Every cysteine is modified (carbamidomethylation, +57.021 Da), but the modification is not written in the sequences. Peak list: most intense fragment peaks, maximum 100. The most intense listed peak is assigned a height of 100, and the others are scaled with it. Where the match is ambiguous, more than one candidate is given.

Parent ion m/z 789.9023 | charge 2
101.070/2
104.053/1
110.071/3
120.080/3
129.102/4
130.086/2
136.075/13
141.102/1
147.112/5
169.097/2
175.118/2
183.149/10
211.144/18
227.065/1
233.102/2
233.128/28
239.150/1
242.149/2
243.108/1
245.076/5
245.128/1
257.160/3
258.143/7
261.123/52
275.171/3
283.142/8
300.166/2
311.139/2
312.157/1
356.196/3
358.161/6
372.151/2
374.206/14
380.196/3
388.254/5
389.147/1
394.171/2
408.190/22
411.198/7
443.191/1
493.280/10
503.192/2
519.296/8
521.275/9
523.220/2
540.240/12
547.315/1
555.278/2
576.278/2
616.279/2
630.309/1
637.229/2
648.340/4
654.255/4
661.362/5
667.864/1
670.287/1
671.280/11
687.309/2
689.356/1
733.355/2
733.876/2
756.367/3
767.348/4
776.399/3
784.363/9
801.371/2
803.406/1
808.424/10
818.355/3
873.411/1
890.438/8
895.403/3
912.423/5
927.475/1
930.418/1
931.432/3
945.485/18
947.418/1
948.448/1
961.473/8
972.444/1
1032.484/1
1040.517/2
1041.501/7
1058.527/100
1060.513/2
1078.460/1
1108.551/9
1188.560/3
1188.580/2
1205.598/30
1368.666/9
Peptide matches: {"IPYFPANQEMLQK": 0.99}
Mods: none | Molecular formula: C73H111N17O20S | Error: -0.7 ppm | Intensity explained: 77% | Bond coverage: 12 of 12 | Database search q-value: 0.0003
Fragment ions: 101.07: immonium Q; 104.05: immonium M; 120.08: immonium F; 129.10: y1-18; 130.09: y1-17; 136.08: immonium Y; 141.10: internal-PA-28; 147.11: y1; 169.10: internal-PA; 183.15: a2; 211.14: b2; 233.13: internal-PY-28; 242.15: internal-LQ; 243.11: internal-NQ; 245.13: internal-FP; 257.16: y2-18; 258.14: y2-17; 261.12: internal-PY; 275.17: y2; 283.14: internal-PAN; 311.14: internal-YF; 356.20: b3-18; 372.15: internal-NQE; 374.21: b3; 388.25: y3; 389.15: internal-QEM; 408.19: internal-PYF; 411.20: internal-PANQ; 493.28: a4; 503.19: internal-NQEM; 519.30: y4; 521.28: b4; 540.24: internal-PANQE; 576.28: internal-PYFPA; 648.34: y5; 671.28: internal-PANQEM; 733.36: y12^2+; 776.40: y6; 803.41: b7; 873.41: y7-17; 890.44: y7; 961.47: y8; 1040.52: y9-18; 1041.50: y9-17; 1058.53: y9; 1060.51: b9; 1188.58: y10-17; 1205.60: y10; 1368.67: y11

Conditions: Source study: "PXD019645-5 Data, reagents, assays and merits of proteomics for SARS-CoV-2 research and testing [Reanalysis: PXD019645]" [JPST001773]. Proteolysis was carried out with trypsin. Note that the instrument was Orbitrap Fusion Lumos.